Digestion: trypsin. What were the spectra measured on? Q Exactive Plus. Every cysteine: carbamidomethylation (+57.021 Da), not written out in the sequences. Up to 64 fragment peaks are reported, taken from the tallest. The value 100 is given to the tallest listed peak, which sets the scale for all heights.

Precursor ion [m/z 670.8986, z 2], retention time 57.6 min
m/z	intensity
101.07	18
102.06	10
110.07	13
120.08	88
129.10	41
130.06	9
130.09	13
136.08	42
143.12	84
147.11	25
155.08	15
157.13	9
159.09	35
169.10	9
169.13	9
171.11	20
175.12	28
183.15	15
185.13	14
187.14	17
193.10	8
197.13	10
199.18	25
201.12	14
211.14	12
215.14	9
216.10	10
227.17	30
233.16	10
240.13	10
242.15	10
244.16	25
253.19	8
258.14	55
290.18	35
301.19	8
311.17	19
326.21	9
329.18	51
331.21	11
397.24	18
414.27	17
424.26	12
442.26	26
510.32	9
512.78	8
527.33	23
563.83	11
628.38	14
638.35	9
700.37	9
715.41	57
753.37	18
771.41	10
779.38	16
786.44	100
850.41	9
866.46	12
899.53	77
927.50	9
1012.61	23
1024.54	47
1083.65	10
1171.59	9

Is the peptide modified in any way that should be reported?
No modification to report.

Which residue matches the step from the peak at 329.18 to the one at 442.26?
That is a gap of 113.08, so it matches leucine or isoleucine (L/I) (residue mass 113.08).

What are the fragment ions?
175.12 is y1 | 240.13 is b3-H2O | 242.15 is int GLA | 258.14 is b3 | 301.19 is a4 | 311.17 is b4-H2O | 329.18 is b4 | 414.27 is a5 | 424.26 is b5-H2O | 442.26 is b5 | 527.33 is y5 | 628.38 is y6 | 715.41 is y7 | 786.44 is y8 | 899.53 is y9 | 1012.61 is y10 | 1083.65 is y11

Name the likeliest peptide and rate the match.
SGLALLASTPALAR, probability 99%

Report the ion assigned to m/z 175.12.
mz=175.12; ion=y1; description=the last residue (R), charge 1+

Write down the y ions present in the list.
y1, y5, y6, y7, y8, y9, y10 and y11.

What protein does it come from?
Uncharacterized protein (PHATRDRAFT_48573, B7G7Q5), residues 444 to 457.

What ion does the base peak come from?
The peak at m/z 786.44 comes from y8, that is, the last 8 residues (ASTPALAR), charge 1+.